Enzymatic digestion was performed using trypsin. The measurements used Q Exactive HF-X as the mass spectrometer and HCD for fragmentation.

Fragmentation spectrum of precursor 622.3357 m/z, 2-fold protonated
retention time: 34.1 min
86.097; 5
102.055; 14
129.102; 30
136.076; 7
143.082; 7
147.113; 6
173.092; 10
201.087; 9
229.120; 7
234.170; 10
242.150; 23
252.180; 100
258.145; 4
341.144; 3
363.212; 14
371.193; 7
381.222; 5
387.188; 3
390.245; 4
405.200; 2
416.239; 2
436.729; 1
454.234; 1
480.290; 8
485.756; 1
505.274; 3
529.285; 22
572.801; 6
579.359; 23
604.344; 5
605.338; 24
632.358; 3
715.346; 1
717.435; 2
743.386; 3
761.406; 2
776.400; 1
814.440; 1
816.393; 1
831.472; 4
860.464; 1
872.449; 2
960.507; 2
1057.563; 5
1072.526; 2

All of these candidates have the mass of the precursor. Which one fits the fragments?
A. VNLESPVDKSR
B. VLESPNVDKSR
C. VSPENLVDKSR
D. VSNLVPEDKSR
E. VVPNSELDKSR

Select C (VSPENLVDKSR).

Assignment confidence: 99%
What each peak is:
390.245	y3
505.274	y4
604.344	y5
717.435	y6
831.472	y7
416.239	y7^2
960.507	y8
1057.563	y9
529.285	y9^2
572.801	y10^2
814.440	y7-17
86.097	L/I immonium
102.055	E immonium